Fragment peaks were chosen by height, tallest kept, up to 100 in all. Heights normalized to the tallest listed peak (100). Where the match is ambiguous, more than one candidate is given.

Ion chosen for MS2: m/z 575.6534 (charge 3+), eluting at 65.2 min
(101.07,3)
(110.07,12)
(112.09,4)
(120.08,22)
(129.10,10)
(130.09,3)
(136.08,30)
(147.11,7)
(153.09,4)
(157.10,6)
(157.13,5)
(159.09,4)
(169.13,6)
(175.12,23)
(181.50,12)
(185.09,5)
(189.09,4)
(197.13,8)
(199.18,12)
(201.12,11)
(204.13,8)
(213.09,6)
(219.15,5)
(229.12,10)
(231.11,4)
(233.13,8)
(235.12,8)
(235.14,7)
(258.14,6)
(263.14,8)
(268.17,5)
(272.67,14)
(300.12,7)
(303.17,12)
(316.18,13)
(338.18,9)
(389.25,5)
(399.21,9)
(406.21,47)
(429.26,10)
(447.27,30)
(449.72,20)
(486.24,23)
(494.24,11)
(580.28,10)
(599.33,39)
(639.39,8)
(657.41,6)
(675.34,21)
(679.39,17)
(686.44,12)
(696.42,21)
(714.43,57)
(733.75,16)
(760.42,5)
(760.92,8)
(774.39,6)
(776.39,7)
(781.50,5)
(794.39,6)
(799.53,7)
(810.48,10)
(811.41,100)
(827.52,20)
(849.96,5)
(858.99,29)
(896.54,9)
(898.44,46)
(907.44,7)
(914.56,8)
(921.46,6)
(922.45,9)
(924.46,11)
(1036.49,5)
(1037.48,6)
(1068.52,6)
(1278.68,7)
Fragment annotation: 175.12 is y1 +R | 399.21 is y3 +SH | 486.24 is y4 +S | 599.33 is y5 +L | 811.41 is y7 +PD | 406.21 is y7 2+ | 898.44 is y8 +S | 449.72 is y8 2+ | 1278.68 is y12 | 235.12 is b2 +HP | 447.27 is b4 +VL | 272.67 is b5 2+ +P | 657.41 is b6 +L | 714.43 is b7 +G | 827.52 is b8 +I | 914.56 is b9 +S | 794.39 is y7-NH3 | 316.18 is b3-H2O | 429.26 is b4-H2O | 639.39 is b6-H2O | 696.42 is b7-H2O | 896.54 is b9-H2O | 686.44 is a7 | 157.10 is internal SP-CO | 169.13 is internal PV-CO | 185.09 is internal SP | 197.13 is internal PV | 201.12 is internal IS | 213.09 is internal PD | 229.12 is internal DL | 258.14 is internal GIS | 268.17 is internal PLG | 300.12 is internal SPD | 110.07 is H immonium | 112.09 is R-NH3 immonium
First choice: HPVLPLGISPDLSSHR (confidence 99%)
Mods: none | Elemental formula: C77H125N23O22 | Explained intensity: 62% | Backbone bonds with an ion: 11 of 15 | Taxon: Toxoplasma gondii | Residues whose order the peaks leave open: H1-P2, V3-L4, P10-D11, S14-H15

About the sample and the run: Organism: Toxoplasma gondii ME49. Experimental condition: strain: ME49; extract: in-gel tryptic digest. enzyme=trypsin. These spectra were measured on Orbitrap Eclipse.